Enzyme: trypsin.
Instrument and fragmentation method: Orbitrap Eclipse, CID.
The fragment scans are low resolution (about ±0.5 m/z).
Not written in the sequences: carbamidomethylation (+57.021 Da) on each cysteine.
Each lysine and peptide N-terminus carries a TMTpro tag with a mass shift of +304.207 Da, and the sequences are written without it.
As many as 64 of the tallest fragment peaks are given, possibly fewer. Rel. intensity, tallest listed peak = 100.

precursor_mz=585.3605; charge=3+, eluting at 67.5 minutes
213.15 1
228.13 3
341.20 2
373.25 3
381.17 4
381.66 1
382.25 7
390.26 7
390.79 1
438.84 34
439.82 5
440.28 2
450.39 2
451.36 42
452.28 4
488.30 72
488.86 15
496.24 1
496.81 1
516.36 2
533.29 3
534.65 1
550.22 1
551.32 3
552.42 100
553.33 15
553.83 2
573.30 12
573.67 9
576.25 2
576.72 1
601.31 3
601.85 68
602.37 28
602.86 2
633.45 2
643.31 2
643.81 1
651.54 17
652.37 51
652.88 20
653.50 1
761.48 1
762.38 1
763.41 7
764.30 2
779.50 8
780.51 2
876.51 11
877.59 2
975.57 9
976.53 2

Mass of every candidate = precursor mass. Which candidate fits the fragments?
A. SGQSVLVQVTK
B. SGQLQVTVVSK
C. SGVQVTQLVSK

Answer: A
Matched b and y ions: 11 for A, 3 for B and 4 for C.

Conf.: secure
Ion assignments: 373.25 b5-H2O++, 382.25 b5++, 390.26 y4++, 438.84 b6++, 440.28 y5++, 451.36 y1, 452.28 y1 isotope, 488.30 b7++, 552.42 y2, 553.33 y2 isotope, 601.85 b9++, 643.31 b10-H2O++, 651.54 y3, 652.37 b10++, 763.41 b5, 764.30 b5 isotope, 779.50 y4, 780.51 y4 isotope, 876.51 b6, 877.59 b6 isotope, 975.57 b7, 976.53 b7 isotope